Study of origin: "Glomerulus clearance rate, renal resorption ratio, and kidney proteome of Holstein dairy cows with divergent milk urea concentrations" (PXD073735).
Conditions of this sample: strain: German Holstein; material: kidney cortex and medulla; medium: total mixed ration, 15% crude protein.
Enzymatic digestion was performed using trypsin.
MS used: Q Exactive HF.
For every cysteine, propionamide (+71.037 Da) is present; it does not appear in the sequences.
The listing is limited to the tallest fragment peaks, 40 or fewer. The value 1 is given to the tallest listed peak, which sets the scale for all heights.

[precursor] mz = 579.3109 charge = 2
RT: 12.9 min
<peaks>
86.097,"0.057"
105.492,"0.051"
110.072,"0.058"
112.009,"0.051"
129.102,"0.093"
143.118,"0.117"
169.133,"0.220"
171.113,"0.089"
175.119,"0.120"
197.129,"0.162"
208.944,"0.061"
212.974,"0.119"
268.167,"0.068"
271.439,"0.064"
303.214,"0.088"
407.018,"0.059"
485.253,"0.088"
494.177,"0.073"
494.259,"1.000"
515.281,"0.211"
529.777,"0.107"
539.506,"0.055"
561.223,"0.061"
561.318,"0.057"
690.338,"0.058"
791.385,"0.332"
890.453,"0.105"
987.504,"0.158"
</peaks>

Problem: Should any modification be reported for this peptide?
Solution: Negative.

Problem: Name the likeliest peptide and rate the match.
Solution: VAPVTEEEKR [0.99]

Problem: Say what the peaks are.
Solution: y1+ (175.119) | y2+ (303.214) | y5+ (690.338) | y6+ (791.385) | y7+ (890.453) | y8+ (987.504) | y8++ (494.259) | y9++ (529.777) | b2+ (171.113) | b3+ (268.167) | y8-H2O++ (485.253) | a2+ (143.118) | internal-PV-CO (169.133) | internal-PV (197.129)

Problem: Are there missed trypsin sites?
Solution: The enzyme failed to cut after K9, giving a count of 1.

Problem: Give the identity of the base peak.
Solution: The identity of the m/z 494.259 peak is y8++: the last 8 residues (PVTEEEKR), charge 2+.

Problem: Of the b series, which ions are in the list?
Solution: b2 and b3.

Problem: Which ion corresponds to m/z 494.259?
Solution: The ion y8++ accounts for m/z 494.259: the last 8 residues (PVTEEEKR), charge 2+.